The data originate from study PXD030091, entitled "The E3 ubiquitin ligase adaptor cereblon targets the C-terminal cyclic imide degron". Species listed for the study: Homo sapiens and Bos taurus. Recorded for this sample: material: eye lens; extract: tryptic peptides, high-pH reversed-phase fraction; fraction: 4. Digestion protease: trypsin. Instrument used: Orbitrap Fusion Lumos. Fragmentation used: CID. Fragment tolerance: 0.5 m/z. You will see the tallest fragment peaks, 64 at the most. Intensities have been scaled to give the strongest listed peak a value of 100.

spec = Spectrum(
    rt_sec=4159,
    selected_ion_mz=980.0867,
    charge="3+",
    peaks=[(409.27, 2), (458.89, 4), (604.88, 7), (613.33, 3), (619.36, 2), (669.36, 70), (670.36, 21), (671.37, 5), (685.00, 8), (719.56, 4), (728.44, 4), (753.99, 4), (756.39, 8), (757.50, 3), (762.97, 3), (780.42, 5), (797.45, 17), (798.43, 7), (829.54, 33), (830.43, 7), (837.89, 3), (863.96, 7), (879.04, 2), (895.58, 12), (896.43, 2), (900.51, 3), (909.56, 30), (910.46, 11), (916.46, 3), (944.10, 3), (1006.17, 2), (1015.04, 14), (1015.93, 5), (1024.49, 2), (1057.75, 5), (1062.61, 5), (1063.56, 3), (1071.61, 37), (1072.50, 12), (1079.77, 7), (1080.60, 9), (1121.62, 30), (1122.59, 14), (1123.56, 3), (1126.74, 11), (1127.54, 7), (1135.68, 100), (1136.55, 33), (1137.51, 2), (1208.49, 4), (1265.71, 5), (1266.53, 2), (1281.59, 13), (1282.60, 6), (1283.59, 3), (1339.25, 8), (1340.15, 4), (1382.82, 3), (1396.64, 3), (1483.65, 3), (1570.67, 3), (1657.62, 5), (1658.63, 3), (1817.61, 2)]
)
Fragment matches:
  409.27 y3
  669.36 y5
  797.45 y6
  910.46 y7
  1024.49 y8
  1121.62 y9
  1281.59 y10
  1396.64 y11
  1483.65 y12
  1570.67 y13
  619.36 b4
  756.39 b5
  916.46 b6
  458.89 b6++
  1208.49 b8
  604.88 b8++
  685.00 b9++
  1657.62 b12
  829.54 b12++
  1817.61 b13
  909.56 b13++
  1015.04 b15++
  1071.61 b16++
  1135.68 b17++
  1265.71 b19++
  1339.25 b20++
  1382.82 b21++
  780.42 y6-NH3
  762.97 b11-H2O++
  900.51 b13-H2O++
  1126.74 b17-H2O++
  670.36 y5 isotope
  757.50 b5 isotope
  798.43 y6 isotope
  1122.59 y9 isotope
  1282.60 y10 isotope
  1658.63 b12 isotope
Likeliest peptide: [+229.1629]-GFQGHC[+57.0215]YEC[+57.0215]SSDC[+57.0215]PNLQPYFSR
Match probability: 99%
Alternative assignments: none in contention
Molecular formula: C123[13C]4H181N34[15N]O40S3 | Precursor mass error: -3.0 ppm | Cleavages seen: 16 of 21 | Protein match: Gamma-crystallin B (CRYGB, P02526) | Organism: Bos taurus | Neutral mass: 2937.238 Da | Order not fixed by the main ion series: G1-G4, Y7-E8, P18-Y19